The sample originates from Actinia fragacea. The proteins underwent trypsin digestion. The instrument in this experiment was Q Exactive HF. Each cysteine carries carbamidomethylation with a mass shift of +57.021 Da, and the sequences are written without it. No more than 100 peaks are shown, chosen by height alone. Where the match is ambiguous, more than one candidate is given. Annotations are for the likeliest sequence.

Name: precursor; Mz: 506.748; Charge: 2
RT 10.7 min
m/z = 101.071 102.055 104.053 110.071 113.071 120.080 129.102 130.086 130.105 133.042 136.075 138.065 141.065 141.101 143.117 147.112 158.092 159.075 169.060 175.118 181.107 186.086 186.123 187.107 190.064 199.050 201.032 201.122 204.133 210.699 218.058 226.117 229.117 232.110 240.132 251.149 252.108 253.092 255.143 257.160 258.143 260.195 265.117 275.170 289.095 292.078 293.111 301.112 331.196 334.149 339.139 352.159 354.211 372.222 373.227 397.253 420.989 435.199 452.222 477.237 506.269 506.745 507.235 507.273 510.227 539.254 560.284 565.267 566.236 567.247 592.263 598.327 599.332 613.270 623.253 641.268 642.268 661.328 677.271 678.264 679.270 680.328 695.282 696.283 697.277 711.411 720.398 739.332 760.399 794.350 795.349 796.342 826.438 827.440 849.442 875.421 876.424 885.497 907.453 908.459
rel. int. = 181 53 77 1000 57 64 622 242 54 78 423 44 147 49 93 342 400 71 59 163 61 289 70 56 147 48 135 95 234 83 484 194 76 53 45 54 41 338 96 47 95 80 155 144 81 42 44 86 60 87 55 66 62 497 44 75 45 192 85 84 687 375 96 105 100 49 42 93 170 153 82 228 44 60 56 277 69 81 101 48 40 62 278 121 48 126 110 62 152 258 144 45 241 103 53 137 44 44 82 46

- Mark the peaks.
  147.11 -> y1; 204.13 -> y2; 275.17 -> y3; 372.22 -> y4; 560.28 -> y6; 661.33 -> y7; 760.40 -> y8; 875.42 -> y9; 253.09 -> b2; 352.16 -> b3; 510.23 -> b5; 641.27 -> b6; 129.10 -> y1-18; 130.09 -> y1-17; 186.12 -> y2-18; 187.11 -> y2-17; 257.16 -> y3-18; 258.14 -> y3-17; 354.21 -> y4-18; 334.15 -> b3-18; 435.20 -> b4-18; 623.25 -> b6-18; 613.27 -> a6; 506.75 -> p^2; 226.12 -> internal PAG; 104.05 -> imm. M; 110.07 -> imm. H; 130.11 -> y1-18 iso1; 373.23 -> y4 iso1; 642.27 -> b6 iso1; 876.42 -> y9 iso1

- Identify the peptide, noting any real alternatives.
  {"HDVTGMPAGK": 0.99}

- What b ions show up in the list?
  b2, b3, b5 and b6.

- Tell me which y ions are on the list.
  y1, y2, y3, y4, y6, y7, y8 and y9.

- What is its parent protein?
  Splicing factor 3A subunit 1 (LOC116294800, A0A6P8HPL6, Actinia tenebrosa), residues 706 to 715.